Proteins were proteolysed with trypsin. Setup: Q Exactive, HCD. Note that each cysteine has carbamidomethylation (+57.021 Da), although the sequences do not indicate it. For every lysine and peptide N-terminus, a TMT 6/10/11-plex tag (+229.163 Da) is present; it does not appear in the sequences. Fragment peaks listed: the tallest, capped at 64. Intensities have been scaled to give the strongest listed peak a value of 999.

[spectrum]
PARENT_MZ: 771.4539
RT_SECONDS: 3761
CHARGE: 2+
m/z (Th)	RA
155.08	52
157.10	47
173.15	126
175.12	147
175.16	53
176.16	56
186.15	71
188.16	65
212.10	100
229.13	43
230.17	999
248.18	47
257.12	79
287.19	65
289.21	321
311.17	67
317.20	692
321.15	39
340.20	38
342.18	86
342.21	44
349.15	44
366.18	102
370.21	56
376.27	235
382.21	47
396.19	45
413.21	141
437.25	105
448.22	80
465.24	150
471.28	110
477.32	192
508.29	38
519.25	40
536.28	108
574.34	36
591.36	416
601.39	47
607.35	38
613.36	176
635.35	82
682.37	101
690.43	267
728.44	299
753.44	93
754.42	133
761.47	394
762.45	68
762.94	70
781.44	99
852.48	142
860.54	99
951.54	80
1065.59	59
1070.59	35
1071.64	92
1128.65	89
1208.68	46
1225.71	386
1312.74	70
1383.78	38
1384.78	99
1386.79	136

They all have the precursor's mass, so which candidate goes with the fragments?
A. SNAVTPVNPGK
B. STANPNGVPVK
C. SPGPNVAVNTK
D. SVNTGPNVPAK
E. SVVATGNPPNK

C; SPGPNVAVNTK.

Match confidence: 99%
Peaks accounted for: 376.27 -> y(1)+ | 477.32 -> y(2)+ | 591.36 -> y(3)+ | 690.43 -> y(4)+ | 761.47 -> y(5)+ | 860.54 -> y(6)+ | 1071.64 -> y(8)+ | 1128.65 -> y(9)+ | 1225.71 -> y(10)+ | 613.36 -> y(10)++ | 317.20 -> b(1)+ | 471.28 -> b(3)+ | 682.37 -> b(5)+ | 781.44 -> b(6)+ | 852.48 -> b(7)+ | 951.54 -> b(8)+ | 1065.59 -> b(9)+ | 574.34 -> y(3)-NH3+ | 1208.68 -> y(10)-NH3+ | 289.21 -> a(1)+ | 753.44 -> a(6)+ | 762.45 -> precursor-H2O++ | 762.94 -> precursor-NH3++ | 155.08 -> int(PG) | 212.10 -> int(PN) | 311.17 -> int(PNV) | 366.18 -> int(PGPN) | 382.21 -> int(PNVA) | 465.24 -> int(PGPNV) | 536.28 -> int(PGPNVA) | 230.17 -> whole tag